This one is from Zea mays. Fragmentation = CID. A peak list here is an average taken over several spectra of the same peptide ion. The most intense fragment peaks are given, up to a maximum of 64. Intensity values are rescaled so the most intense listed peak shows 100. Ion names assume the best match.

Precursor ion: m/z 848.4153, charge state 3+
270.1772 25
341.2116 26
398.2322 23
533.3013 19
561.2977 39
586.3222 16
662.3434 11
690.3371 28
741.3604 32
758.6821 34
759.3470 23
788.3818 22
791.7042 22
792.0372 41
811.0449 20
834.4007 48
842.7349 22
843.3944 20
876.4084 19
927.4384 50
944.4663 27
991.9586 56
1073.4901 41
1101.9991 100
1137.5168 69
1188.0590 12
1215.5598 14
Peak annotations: 586.3222 y6, 788.3818 y8 +SD, 944.4663 y10 +GV, 741.3604 y15^2+, 834.4007 y16^2+ +W, 927.4384 y17^2+ +W, 991.9586 y18^2+ +E, 1073.4901 y19^2+ +Y, 1101.9991 y20^2+ +G, 1137.5168 y21^2+ +A, 758.6821 y21^3+, 791.7042 y22^3+ +V, 1215.5598 y23^2+ +G, 270.1772 b3 +LGV, 341.2116 b4 +A, 398.2322 b5 +G, 561.2977 b6 +Y, 690.3371 b7 +E, 876.4084 b8 +W, 533.3013 a6, 662.3434 a7, 842.7349 prec-NH3^3+, 792.0372 y22^3+ 13C
Best candidate: LGVAGYEWWSEALHGVSDTGPGVR (highly likely)
Modified residues: none
Chemical formula: C115H167N31O35
Monoisotopic mass: 2542.2241 Da